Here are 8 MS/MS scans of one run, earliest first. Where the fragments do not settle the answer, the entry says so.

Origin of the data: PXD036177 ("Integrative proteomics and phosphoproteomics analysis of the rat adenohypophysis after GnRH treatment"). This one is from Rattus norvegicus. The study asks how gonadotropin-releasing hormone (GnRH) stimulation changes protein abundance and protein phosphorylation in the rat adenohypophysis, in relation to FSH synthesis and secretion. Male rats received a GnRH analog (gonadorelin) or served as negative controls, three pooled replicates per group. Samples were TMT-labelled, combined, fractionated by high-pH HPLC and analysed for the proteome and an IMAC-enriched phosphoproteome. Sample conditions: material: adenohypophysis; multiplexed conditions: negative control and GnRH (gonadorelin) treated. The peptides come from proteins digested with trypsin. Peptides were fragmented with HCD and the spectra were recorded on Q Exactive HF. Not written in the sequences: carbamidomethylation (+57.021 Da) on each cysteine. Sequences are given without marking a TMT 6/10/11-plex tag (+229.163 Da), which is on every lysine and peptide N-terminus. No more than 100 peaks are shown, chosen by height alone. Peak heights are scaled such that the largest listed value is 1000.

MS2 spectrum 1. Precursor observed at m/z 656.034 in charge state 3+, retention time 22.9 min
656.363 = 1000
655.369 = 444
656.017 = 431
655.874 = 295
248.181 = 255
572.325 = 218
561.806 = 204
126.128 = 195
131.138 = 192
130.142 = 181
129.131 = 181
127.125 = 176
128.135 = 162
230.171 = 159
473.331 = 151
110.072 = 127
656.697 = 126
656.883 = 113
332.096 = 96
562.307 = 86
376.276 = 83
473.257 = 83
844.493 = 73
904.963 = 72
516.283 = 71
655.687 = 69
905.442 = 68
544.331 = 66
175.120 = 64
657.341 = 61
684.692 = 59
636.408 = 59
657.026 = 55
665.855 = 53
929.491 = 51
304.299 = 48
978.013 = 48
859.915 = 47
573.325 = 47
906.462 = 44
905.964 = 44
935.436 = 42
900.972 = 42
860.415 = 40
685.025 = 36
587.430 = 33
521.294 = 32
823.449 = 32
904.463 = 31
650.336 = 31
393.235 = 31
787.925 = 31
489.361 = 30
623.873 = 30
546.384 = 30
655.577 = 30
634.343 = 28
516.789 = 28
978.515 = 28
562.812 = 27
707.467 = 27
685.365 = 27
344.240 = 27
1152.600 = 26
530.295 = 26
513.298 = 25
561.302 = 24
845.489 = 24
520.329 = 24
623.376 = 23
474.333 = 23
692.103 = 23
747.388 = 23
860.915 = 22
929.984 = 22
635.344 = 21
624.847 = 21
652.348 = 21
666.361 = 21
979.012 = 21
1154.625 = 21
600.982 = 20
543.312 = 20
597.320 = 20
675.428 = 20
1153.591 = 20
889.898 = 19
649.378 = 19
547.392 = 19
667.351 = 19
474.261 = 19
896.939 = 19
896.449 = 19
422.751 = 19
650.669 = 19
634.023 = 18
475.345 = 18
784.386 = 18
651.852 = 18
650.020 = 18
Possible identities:
#1 KPYCN[Deamidated]AHYPK (confidence 98%)
Modified residues: deamidation on N5 | Explained intensity: 29% | Bonds covered: 6 of 9
Peak assignments:
b5^2 561.806
reporter ion 126.128
reporter ion 131.138
reporter ion 130.142
reporter ion 129.131
reporter ion 127.125
reporter ion 128.135
intact tag 230.171
y2 473.331
imm(H) 110.072
b5^2 M+1 562.307
y1 376.276
y5 844.493
b7^2 665.855
b1 587.430
b5^2 M+2 562.812
y5 M+1 845.489
y2 M+1 474.333
b8^2 747.388
b7^2 M+1 666.361
b6^2 597.320
y5^2 422.751

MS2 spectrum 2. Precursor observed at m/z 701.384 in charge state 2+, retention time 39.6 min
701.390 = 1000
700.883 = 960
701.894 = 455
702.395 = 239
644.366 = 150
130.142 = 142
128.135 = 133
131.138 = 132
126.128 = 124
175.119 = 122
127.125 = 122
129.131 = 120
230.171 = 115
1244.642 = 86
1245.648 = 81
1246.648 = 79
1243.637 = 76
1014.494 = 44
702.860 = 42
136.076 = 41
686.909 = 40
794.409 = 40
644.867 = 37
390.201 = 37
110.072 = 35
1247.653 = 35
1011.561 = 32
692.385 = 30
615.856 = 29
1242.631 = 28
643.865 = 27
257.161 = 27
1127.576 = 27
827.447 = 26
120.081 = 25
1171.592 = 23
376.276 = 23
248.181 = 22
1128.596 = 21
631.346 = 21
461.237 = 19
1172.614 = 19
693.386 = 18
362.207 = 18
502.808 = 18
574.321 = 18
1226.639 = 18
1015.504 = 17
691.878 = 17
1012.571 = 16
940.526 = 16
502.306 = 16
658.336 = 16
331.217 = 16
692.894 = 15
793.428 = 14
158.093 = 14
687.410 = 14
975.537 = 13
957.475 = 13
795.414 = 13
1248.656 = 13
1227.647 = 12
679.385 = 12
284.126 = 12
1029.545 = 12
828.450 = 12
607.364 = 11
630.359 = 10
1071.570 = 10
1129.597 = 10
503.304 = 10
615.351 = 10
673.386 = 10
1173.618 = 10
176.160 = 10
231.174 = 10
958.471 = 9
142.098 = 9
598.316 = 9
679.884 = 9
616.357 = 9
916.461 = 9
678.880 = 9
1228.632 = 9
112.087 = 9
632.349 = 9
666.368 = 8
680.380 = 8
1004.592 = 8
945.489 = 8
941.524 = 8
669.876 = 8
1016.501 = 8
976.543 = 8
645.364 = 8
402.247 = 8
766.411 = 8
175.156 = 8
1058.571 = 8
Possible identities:
#1 CALGYYGIVR via the M+1 peak (confidence 99%)
Modified residues: only the fixed ones | Explained intensity: 77% | Bonds covered: 9 of 9
Peak assignments:
p^2 M+1 701.390
p^2 700.883
p^2 M+2 701.894
p^2 M+3 702.395
reporter ion 130.142
reporter ion 128.135
reporter ion 131.138
reporter ion 126.128
y1 175.119
reporter ion 127.125
reporter ion 129.131
intact tag 230.171
b7 1014.494
imm(Y) 136.076
b5 794.409
b1 390.201
y9 1011.561
p-18^2 M+1 692.385
y2-17 257.161
b8 1127.576
y7 827.447
b4 631.346
b2 461.237
a1 362.207
b3 574.321
b9 1226.639
b7 M+1 1015.504
p-18^2 691.878
y9 M+1 1012.571
y8 940.526
y1-17 158.093
b6 957.475
b5 M+1 795.414
b9 M+1 1227.647
y7 M+1 828.450
y5 607.364
intact tag M+1 231.174
b6 M+1 958.471
imm(R-17) 112.087
b4 M+1 632.349
y8 M+1 941.524
b7 M+2 1016.501
a5 766.411

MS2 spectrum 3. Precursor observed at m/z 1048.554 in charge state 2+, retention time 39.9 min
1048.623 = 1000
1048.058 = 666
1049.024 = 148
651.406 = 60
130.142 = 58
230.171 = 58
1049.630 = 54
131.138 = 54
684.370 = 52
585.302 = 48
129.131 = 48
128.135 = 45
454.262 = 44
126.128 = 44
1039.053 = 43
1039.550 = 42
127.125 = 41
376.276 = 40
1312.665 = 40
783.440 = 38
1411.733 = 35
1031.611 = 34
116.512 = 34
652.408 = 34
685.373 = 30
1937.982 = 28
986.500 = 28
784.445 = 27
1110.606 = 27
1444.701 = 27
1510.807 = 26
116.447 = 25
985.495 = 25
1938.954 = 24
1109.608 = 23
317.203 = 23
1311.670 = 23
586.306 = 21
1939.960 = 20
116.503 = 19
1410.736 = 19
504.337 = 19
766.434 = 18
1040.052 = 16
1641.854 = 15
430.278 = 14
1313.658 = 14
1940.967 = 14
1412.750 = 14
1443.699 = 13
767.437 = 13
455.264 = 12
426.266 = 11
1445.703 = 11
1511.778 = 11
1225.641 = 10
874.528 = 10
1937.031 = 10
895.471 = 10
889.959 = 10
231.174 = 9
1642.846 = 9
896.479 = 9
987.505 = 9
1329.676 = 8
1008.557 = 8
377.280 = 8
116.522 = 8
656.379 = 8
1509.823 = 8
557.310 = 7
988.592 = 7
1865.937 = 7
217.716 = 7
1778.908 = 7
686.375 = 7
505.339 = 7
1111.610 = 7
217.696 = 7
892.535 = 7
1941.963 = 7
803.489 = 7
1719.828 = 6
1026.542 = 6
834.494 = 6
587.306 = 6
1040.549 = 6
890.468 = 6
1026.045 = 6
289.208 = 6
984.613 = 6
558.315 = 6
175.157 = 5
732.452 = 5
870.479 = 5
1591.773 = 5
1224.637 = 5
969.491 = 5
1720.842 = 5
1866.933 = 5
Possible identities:
#1 SHMVVSDTLEDFQK via the M+2 peak (confidence 99%)
Modified residues: only the fixed ones | Explained intensity: 37% | Bonds covered: 13 of 13
Peak assignments:
y3 651.406
reporter ion 130.142
intact tag 230.171
reporter ion 131.138
b4 684.370
b3 585.302
reporter ion 129.131
reporter ion 128.135
b2 454.262
reporter ion 126.128
p-17^2 1039.053
p-17^2 M+1 1039.550
reporter ion 127.125
y1 376.276
y9 M+1 1312.665
b5 783.440
y10 M+1 1411.733
y3 M+1 652.408
b4 M+1 685.373
b7 M+1 986.500
b5 M+1 784.445
y7 M+1 1110.606
b11 M+1 1444.701
b7 985.495
y7 1109.608
b1 317.203
y9 1311.670
b3 M+1 586.306
y10 1410.736
y2 504.337
y4 766.434
p-17^2 M+2 1040.052
y9 M+2 1313.658
b11 1443.699
y4 M+1 767.437
b2 M+1 455.264
a2 426.266
b11 M+2 1445.703
y8 M+1 1225.641
y5 895.471
intact tag M+1 231.174
y5 M+1 896.479
b7 M+2 987.505
y6 1008.557
y1 M+1 377.280
a4 656.379
y11 1509.823
a3 557.310
b4 M+2 686.375
y2 M+1 505.339
y7 M+2 1111.610
b3 M+2 587.306
p-17^2 M+3 1040.549
a1 289.208
a3 M+1 558.315
b6 870.479
y8 1224.637

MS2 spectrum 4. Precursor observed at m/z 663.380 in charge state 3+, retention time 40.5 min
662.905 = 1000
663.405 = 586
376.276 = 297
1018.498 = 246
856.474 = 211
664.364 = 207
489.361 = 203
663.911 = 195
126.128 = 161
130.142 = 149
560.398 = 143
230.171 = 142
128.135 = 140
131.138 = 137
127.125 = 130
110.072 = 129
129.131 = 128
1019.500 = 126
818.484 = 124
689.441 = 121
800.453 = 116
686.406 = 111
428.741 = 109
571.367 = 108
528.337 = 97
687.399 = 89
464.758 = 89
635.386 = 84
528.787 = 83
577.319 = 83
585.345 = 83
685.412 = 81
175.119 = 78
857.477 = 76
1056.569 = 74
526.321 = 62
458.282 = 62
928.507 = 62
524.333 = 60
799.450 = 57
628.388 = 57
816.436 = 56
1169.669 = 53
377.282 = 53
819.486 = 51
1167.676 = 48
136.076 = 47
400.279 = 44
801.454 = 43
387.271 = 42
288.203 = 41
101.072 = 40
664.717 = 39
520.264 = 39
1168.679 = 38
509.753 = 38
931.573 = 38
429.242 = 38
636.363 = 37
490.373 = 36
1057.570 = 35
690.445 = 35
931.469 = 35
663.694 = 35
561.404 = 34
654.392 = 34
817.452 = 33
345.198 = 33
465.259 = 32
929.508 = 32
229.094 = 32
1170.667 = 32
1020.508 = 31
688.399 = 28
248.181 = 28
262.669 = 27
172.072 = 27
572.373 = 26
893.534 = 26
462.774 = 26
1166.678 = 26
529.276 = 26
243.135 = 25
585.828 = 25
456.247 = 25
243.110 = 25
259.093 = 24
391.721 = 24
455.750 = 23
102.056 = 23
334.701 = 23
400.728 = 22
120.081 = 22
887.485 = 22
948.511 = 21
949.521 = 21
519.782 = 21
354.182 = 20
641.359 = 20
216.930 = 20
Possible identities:
#1 GLQGTNQQLEEALK via the M+1 peak (confidence 99%)
Modified residues: only the fixed ones | Explained intensity: 35% | Bonds covered: 11 of 13
Peak assignments:
y1 376.276
y2 489.361
reporter ion 126.128
reporter ion 130.142
y3 560.398
intact tag 230.171
reporter ion 128.135
reporter ion 131.138
reporter ion 127.125
reporter ion 129.131
y5 818.484
y4 689.441
b6 800.453
b5 686.406
b3 528.337
y8-18^2 585.345
b8 1056.569
b7 928.507
y1 M+1 377.282
y5 M+1 819.486
b2 400.279
b6 M+1 801.454
imm(Q) 101.072
y6 931.573
b8 M+1 1057.570
y4 M+1 690.445
y3 M+1 561.404
b7 M+1 929.508
y8-17^2 585.828
imm(E) 102.056

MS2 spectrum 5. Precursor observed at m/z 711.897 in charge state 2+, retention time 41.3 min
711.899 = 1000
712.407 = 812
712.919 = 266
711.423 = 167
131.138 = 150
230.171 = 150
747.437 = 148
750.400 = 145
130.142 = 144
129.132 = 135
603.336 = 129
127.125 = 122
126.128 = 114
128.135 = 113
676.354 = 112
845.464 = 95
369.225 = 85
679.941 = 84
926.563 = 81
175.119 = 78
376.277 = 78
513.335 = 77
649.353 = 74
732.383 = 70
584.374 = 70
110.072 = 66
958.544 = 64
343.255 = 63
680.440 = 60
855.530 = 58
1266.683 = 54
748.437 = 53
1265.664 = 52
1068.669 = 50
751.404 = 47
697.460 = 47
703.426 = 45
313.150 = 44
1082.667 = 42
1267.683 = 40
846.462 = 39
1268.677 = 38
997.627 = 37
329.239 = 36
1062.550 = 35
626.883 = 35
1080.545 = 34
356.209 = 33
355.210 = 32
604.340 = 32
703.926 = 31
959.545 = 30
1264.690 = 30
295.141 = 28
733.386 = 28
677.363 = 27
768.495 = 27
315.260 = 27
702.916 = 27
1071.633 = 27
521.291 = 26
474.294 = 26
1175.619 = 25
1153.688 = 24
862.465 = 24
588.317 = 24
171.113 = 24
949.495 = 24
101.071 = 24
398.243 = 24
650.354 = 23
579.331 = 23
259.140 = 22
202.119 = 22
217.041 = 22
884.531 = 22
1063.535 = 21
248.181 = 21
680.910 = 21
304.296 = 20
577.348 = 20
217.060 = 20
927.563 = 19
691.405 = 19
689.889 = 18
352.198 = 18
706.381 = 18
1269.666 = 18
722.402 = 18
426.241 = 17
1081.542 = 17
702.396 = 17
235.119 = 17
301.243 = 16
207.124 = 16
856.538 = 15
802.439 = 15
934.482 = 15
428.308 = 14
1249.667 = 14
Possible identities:
#1 LMSN[Deamidated]ALSTVTR (confidence 99%)
Modified residues: deamidation on N4 | Explained intensity: 51% | Bonds covered: 5 of 10
Peak assignments:
p^2 711.899
p^2 M+1 712.407
reporter ion 131.138
intact tag 230.171
y7 747.437
reporter ion 130.142
reporter ion 129.132
reporter ion 127.125
reporter ion 126.128
reporter ion 128.135
b4 676.354
y1 175.119
b1 343.255
y7 M+1 748.437
y10 1080.545
b4 M+1 677.363
a1 315.260
b2 474.294
y8 862.465
y9 949.495
y2-17 259.140
y10 M+1 1081.542

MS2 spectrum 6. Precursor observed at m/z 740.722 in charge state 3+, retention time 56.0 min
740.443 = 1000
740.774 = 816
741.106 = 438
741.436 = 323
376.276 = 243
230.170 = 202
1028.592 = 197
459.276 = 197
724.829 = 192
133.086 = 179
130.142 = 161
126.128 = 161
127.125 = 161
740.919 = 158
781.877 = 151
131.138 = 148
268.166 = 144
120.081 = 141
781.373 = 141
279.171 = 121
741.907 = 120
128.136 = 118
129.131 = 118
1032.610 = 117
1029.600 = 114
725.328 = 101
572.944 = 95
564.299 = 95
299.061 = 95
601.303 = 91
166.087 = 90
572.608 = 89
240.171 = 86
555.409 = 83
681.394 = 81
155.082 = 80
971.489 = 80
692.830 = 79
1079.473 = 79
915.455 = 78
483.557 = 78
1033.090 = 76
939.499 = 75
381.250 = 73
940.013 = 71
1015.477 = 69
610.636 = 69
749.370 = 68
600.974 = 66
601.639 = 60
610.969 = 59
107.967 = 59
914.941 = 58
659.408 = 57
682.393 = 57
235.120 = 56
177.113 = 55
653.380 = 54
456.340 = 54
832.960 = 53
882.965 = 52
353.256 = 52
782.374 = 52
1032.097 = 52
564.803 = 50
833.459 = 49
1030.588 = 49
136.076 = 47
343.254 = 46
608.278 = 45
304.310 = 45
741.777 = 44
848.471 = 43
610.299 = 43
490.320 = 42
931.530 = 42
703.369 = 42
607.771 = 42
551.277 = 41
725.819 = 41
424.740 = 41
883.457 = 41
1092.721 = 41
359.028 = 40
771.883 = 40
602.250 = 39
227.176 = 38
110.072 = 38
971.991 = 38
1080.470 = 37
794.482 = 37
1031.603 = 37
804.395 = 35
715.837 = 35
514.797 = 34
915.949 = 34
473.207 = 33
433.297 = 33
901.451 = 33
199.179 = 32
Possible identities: no peptide assigned

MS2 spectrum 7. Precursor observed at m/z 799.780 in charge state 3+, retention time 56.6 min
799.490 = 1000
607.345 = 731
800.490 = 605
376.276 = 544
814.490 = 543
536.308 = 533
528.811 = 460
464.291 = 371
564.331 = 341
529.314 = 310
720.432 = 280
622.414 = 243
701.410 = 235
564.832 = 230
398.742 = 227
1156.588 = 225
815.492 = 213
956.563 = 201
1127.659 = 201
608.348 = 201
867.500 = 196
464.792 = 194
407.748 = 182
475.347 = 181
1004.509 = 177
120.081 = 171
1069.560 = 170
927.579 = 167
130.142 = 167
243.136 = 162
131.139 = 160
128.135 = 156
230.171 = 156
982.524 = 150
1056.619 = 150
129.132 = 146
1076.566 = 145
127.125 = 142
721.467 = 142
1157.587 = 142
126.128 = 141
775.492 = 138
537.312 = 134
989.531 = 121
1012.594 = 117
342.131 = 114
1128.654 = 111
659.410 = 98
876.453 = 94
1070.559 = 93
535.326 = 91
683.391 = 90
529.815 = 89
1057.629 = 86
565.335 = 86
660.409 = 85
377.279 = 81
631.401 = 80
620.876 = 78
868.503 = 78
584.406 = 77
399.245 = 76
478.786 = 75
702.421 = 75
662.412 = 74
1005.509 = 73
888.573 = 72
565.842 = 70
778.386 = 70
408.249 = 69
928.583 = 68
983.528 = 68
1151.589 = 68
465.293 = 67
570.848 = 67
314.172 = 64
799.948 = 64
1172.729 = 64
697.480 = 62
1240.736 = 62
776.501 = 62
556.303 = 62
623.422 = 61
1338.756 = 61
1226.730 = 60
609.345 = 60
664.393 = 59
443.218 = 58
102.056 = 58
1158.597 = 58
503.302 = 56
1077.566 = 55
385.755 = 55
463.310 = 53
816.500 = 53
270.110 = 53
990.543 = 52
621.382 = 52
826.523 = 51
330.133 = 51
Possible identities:
#1 VSSPTLLEALSSDFLACK via the M+1 peak (confidence 99%)
Modified residues: only the fixed ones | Explained intensity: 47% | Bonds covered: 14 of 17
Peak assignments:
y3 607.345
y1 376.276
b6 814.490
y2 536.308
y4 720.432
b5 701.410
y8 1156.588
b6 M+1 815.492
b9 1127.659
y3 M+1 608.348
y5 867.500
imm(F) 120.081
y7 1069.560
b7 927.579
reporter ion 130.142
internal LE 243.136
reporter ion 131.139
reporter ion 128.135
intact tag 230.171
y6 982.524
b8 1056.619
reporter ion 129.132
reporter ion 127.125
y8 M+1 1157.587
reporter ion 126.128
y2 M+1 537.312
b9 M+1 1128.654
y7 M+1 1070.559
b5-18 683.391
b8 M+1 1057.629
y1 M+1 377.279
y5 M+1 868.503
y4-18 702.421
b7 M+1 928.583
y6 M+1 983.528
internal LEA 314.172
b10 1240.736
imm(E) 102.056
y8 M+2 1158.597
b3 503.302
b6 M+2 816.500

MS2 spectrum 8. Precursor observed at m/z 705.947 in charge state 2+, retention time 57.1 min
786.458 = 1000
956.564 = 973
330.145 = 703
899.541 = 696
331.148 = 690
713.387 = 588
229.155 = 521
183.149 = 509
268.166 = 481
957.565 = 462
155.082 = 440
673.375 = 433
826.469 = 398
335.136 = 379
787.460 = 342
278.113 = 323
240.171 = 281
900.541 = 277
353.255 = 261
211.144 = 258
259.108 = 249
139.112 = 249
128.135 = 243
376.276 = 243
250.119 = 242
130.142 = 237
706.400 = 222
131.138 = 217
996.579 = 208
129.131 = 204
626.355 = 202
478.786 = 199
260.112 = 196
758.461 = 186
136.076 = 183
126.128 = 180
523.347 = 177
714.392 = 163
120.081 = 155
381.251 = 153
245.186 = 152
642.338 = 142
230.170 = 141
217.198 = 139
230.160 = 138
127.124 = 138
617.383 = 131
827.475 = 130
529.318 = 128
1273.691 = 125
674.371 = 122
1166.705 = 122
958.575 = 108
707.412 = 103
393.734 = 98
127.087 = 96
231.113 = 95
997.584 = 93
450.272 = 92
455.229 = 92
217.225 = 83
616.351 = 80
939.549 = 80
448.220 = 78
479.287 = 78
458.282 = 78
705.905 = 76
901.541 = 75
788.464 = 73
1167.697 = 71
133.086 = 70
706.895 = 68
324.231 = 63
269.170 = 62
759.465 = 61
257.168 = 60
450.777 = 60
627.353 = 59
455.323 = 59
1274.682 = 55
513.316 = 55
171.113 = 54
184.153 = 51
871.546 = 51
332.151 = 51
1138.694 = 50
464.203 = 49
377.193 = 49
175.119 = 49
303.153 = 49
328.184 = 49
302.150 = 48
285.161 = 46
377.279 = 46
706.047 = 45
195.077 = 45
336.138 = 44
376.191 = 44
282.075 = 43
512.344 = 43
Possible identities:
#1 DIASGLIGPLIL (confidence 95%)
Modified residues: only the fixed ones | Explained intensity: 40% | Bonds covered: 8 of 11
Peak assignments:
b6 786.458
b8 956.564
b7 899.541
internal IGP 268.166
b8 M+1 957.565
b5 673.375
b6 M+1 787.460
b7 M+1 900.541
reporter ion 128.135
reporter ion 130.142
reporter ion 131.138
reporter ion 129.131
a6 758.461
reporter ion 126.128
internal LIGP 381.251
y2 245.186
intact tag 230.170
reporter ion 127.124
b3 529.318
b10 1166.705
b8 M+2 958.575
b4 616.351
b2 458.282
b7 M+2 901.541
b6 M+2 788.464
internal PLI 324.231
internal IGP M+1 269.170
a6 M+1 759.465
y4 455.323
a7 871.546
y5 512.344